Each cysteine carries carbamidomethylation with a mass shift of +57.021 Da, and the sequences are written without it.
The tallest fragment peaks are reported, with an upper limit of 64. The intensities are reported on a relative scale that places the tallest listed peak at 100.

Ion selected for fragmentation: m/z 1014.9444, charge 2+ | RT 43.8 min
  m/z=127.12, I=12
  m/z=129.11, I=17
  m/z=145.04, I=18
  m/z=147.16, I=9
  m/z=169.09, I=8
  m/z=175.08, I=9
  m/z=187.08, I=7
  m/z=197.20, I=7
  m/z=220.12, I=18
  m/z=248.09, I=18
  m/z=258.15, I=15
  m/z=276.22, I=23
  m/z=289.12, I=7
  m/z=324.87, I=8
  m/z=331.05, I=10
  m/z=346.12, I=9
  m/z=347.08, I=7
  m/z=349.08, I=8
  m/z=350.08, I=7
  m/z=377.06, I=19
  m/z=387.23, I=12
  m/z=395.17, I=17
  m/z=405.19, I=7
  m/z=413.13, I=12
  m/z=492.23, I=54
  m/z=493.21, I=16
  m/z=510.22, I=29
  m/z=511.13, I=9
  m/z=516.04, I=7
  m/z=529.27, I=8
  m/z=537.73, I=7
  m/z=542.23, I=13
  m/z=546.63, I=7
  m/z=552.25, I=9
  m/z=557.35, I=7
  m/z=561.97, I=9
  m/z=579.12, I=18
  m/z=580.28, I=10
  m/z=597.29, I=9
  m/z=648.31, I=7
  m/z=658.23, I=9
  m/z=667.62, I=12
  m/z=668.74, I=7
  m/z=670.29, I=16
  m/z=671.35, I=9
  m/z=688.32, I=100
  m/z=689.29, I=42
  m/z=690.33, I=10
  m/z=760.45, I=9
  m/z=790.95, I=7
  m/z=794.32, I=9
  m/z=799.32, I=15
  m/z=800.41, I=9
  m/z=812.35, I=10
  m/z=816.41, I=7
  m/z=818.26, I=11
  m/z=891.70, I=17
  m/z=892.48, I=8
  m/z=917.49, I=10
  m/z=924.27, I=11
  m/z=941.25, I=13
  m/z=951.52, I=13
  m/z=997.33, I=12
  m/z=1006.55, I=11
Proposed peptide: CSFDSSKEGNTQPVSEEK - confident
Modified residues: only the fixed ones
Molecular formula: C82H129N23O35S
Theoretical neutral mass: 2027.8742 Da
Mass error: +0.0 ppm
Cleavages seen: 13 of 17
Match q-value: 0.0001
Protein's organism: Mus musculus
Assignments: 129.11 (y1-H2O) | 147.16 (y1) | 220.12 (a2) | 248.09 (b2) | 258.15 (y2-H2O) | 276.22 (y2) | 377.06 (b3-H2O) | 387.23 (y3-H2O) | 395.17 (b3) | 405.19 (y3) | 492.23 (y4) | 493.21 (y4 isotope) | 510.22 (b4) | 511.13 (b4 isotope) | 579.12 (b5-H2O) | 597.29 (b5) | 688.32 (y6) | 689.29 (y6 isotope) | 760.45 (y14 2+ or b14-H2O 2+) | 794.32 (b7-H2O) | 812.35 (b7) | 816.41 (y7) | 891.70 (y16 2+) | 917.49 (y8) | 924.27 (b8-NH3) | 941.25 (b8)

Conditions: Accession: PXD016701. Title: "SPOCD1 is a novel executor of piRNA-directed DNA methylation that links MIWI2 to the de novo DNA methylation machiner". The biological source of the sample is Mus musculus. Recorded for this sample: material: foetal testis; time: embryonic day 16.5; genotype: wild type; treatment: benzonase; extract: anti-HA immunoprecipitation. Proteins were digested with trypsin. The peptide ions were fragmented by HCD; the mass spectrometer was Orbitrap Fusion Lumos. Fragment masses are of low resolution, good to about 0.5 m/z.